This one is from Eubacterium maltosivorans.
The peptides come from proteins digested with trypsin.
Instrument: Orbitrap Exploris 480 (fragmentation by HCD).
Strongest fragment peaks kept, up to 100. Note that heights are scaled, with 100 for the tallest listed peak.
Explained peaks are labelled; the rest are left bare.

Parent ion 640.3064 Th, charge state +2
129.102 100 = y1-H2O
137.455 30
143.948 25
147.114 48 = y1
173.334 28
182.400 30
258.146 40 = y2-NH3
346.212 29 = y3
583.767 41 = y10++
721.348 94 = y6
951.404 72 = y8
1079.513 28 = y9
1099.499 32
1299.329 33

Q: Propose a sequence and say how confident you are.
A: LSKDDPDYAQK
Assignment confidence: 90%

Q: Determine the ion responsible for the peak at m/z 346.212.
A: The identity of the m/z 346.212 peak is y3: the last 3 residues (AQK), charge 1+.